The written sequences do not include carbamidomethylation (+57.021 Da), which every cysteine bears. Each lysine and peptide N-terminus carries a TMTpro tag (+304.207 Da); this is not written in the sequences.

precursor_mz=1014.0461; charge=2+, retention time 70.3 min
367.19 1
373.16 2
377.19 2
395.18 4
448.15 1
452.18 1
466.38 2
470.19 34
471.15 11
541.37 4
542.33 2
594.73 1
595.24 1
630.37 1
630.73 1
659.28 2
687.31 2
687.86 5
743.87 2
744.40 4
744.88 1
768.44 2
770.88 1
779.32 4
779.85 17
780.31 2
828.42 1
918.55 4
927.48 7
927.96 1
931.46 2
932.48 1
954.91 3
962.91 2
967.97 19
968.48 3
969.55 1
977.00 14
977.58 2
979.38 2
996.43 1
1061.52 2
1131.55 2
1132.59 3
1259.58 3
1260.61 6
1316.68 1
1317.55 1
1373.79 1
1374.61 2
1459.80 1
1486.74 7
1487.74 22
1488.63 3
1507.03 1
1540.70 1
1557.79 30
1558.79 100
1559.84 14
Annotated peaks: 373.16 [y4], 470.19 [y5], 471.15 [y5 M+1], 541.37 [y6], 542.33 [y6 M+1], 687.31 [b12++], 779.85 [b14++], 967.97 [b18-H2O++], 977.00 [b18++], 1316.68 [b11], 1486.74 [b13], 1557.79 [b14]
ID: AAHALYEAGAGGIAPPTVG
Chance of being right: 99%
Modified residues: only the fixed ones
Error: -1.6 ppm
Intensity explained: 38%
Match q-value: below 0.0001
Source protein: Amidase (KY5_2970, A0A291Q8V3)
Protein positions: 449-467
Measured neutral mass: 2026.078 Da

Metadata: Derived from Streptomyces formicae. Experimental condition: material: whole-cell biomass; medium: SFM agar; time: 5 days growth. The proteins underwent trypsin digestion. Data were collected with CID fragmentation on Orbitrap Eclipse. Fragments were measured at unit resolution, so match them within 0.5 m/z.